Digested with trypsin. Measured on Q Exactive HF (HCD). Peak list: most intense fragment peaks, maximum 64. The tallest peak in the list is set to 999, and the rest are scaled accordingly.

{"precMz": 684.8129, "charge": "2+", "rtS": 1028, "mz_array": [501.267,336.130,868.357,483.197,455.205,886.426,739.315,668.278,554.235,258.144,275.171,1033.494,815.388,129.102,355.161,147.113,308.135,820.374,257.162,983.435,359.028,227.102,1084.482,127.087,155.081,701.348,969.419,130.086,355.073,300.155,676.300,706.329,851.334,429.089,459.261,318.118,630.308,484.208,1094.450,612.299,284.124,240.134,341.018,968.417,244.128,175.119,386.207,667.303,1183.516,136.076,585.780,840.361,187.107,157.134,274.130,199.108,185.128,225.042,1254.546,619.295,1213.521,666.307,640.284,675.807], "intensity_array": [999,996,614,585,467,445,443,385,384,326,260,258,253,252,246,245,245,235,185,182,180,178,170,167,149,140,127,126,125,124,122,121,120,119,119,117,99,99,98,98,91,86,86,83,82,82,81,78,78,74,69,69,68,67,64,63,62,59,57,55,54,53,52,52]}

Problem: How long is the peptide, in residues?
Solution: The peptide is 12 residues long.

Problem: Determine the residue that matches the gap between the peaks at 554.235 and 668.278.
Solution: A gap of 114.043 fits asparagine (N), residue mass 114.043.

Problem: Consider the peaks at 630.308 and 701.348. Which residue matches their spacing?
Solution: The gap comes to 71.040. The residue that fits is alanine (A), residue mass 71.037.

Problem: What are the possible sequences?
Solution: (pyro)-QSHFANAEPEQK (99%)

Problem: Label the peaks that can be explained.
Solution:
| m/z | ion |
|---|---|
| 129.102 | y1-H2O |
| 130.086 | y1-NH3 |
| 147.113 | y1 |
| 199.108 | internal EP-CO |
| 227.102 | internal EP |
| 257.162 | y2-H2O |
| 258.144 | y2-NH3 |
| 275.171 | y2 |
| 308.135 | a3 |
| 318.118 | b3-H2O |
| 336.130 | b3 |
| 355.161 | internal PEQ |
| 386.207 | y3-H2O |
| 455.205 | a4 |
| 483.197 | b4 |
| 501.267 | y4 |
| 554.235 | b5 |
| 585.780 | y10(2+) |
| 612.299 | y5-H2O |
| 630.308 | y5 |
| 640.284 | a6 |
| 668.278 | b6 |
| 675.807 | precursor-H2O(2+) |
| 676.300 | precursor-NH3(2+) |
| 701.348 | y6 |
| 739.315 | b7 |
| 815.388 | y7 |
| 840.361 | a8 |
| 851.334 | b8-NH3 |
| 868.357 | b8 |
| 886.426 | y8 |
| 1033.494 | y9 |
| 1094.450 | b10 |